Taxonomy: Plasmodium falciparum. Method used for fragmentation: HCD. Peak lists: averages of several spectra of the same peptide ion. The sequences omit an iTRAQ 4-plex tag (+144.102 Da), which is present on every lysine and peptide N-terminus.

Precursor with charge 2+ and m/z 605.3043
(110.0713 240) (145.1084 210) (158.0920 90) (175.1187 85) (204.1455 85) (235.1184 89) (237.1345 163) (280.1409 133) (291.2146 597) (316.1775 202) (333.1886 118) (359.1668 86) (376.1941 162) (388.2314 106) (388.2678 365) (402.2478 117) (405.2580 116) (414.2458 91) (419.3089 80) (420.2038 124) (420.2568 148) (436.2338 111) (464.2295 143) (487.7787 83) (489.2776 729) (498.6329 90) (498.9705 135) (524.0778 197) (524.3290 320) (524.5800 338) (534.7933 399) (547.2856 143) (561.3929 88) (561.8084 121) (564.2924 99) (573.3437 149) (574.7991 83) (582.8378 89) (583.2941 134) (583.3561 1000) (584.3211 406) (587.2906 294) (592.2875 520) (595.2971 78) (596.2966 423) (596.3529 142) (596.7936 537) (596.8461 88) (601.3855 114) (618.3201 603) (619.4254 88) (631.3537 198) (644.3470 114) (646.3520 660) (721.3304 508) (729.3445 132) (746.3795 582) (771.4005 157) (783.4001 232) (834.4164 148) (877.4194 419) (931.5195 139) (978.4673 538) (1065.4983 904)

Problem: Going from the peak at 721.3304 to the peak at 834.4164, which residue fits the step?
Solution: The gap comes to 113.0860. The residue that fits is leucine or isoleucine (L/I), residue mass 113.0841.

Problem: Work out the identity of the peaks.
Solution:
y1 +R: 175.1187
y3 +NS: 376.1941
y4 +L: 489.2776
y5 +E: 618.3201
y6 +Q: 746.3795
y7 +M: 877.4194
y8 +T: 978.4673
b2 +ST: 333.1886
b3 +M: 464.2295
b4 +Q: 592.2875
b5 +E: 721.3304
b6 +L: 834.4164
y1-NH3: 158.0920
y3-NH3: 359.1668
a1: 204.1455
a3: 436.2338
a4: 564.2924
parent-H2O^2+: 596.2966
parent-NH3^2+: 596.7936
whole tag: 145.1084

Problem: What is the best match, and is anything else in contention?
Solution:
1) STMQELNSR, probability 99%

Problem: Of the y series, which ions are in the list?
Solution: y1, y3, y4, y5, y6, y7 and y8.

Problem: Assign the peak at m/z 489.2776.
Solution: The peak at m/z 489.2776 belongs to y4, i.e. the last 4 residues (LNSR), charge 1+.